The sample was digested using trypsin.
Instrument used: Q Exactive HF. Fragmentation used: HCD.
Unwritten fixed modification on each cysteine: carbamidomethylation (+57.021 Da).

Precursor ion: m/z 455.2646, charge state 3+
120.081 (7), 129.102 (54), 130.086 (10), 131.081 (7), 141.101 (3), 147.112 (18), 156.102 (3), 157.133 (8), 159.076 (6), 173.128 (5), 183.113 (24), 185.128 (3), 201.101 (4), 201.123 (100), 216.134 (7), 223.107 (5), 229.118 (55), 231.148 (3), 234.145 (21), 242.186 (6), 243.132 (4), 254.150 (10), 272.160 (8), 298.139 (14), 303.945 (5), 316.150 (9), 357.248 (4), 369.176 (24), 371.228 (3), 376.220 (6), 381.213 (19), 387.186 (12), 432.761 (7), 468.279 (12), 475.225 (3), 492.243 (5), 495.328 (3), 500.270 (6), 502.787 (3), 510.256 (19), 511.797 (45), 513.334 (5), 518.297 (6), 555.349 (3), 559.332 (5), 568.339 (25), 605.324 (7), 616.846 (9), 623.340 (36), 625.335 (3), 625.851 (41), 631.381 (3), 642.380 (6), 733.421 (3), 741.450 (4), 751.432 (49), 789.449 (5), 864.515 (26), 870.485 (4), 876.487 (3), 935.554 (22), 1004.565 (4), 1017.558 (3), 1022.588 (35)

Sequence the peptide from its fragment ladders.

Converting the precursor at m/z 455.2646 (3+) to neutral mass gives 1362.772 Da.

y ladder, read from the C-terminal end, beginning with water plus a proton (19.018):
y1 147.112: +128.094 = K
y2 234.145: +87.033 = S
y3 381.213: +147.068 = F
y4 510.256: +129.043 = E
y5 623.340: +113.084 = L/I
y6 751.432: +128.092 = K
y7 864.515: +113.083 = L/I
y8 935.554: +71.039 = A
y9 1022.588: +87.034 = S
From the final y ion to the whole peptide (MH+): 341.19 = a stretch that the mass alone does not identify

Start at 1.007 (a proton) and follow the b series from the N-terminus:
b2 229.118: +228.111 = a mass that would fit D + L/I, or E + V, or M + P
b? 500.270: +271.152 = a stretch that the mass alone does not identify
b? 741.450: +241.180 = a mass that would fit K + L/I

Across the two ladders, b 229.118 to the complement of y 1022.588: 113.08 = L/I

What the steps support is <gap 228.111>LSALKLEFSK; they leave the rest open. L = Leu or Ile.

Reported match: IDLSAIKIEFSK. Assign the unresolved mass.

The gap of 228.111 is ID, calculated 228.111.
Peptide mass: 1362.776 Da (calculated).

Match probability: 99%
Fragment matches: 120.081 [imm(F)], 129.102 [y1-18], 130.086 [y1-17], 131.081 [internal-SA-28], 147.112 [y1], 157.133 [internal-AI-28], 159.076 [internal-SA], 185.128 [internal-AI], 201.123 [a2], 216.134 [y2-18], 229.118 [b2], 234.145 [y2], 242.186 [internal-IK], 243.132 [internal-IE], 254.150 [internal-LSA-18], 272.160 [internal-LSA], 298.139 [internal-DLS-18], 316.150 [internal-DLS], 371.228 [b7^2], 376.220 [y6^2], 381.213 [y3], 387.186 [internal-DLSA], 432.761 [y7^2], 468.279 [y8^2], 492.243 [y4-18], 500.270 [b5], 502.787 [y9-18^2], 510.256 [y4], 511.797 [y9^2], 518.297 [internal-KIEF], 559.332 [y10-18^2], 568.339 [y10^2], 605.324 [y5-18], 616.846 [y11-18^2], 623.340 [y5], 625.851 [y11^2], 733.421 [y6-18], 741.450 [b7], 751.432 [y6], 864.515 [y7], 935.554 [y8], 1022.588 [y9]